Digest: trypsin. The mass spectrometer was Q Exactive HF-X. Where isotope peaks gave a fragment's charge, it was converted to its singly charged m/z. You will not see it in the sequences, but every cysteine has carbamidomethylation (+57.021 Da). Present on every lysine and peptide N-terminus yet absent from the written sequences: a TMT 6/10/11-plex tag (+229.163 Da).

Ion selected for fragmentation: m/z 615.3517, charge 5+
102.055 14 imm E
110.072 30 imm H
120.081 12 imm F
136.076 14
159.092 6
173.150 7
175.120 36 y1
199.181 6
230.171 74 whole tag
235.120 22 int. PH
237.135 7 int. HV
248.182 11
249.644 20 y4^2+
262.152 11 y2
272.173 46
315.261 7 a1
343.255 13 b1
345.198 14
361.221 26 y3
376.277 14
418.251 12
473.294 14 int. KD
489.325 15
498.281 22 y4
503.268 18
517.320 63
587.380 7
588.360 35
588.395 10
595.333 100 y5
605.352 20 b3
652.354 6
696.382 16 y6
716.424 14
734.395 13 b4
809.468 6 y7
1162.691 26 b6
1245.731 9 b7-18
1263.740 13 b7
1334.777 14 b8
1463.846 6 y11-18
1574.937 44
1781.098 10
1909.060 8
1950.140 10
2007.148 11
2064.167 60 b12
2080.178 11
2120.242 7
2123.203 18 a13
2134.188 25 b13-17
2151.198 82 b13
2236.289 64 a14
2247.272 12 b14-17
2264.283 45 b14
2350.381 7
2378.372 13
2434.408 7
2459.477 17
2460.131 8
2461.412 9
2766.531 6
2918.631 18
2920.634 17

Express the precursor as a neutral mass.
3071.722 Da, where the mass equals 5 times (m/z − 1.00728).

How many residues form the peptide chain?
21 residues in total.

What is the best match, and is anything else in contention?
{"IFDEAKTAQEKDSLITPHVSR": 0.99}

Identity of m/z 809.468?
The signal at m/z 809.468 is annotated y7: the last 7 residues (ITPHVSR), charge 1+.

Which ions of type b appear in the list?
b1, b3, b4, b6, b7, b8, b12, b13 and b14.

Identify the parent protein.
RANBP2-like and GRIP domain-containing protein 1 (RGPD1, P0DJD0), residues 1444 to 1464 (other genes whose proteins hold it: 6).

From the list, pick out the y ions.
y1, y2, y3, y4, y5, y6 and y7.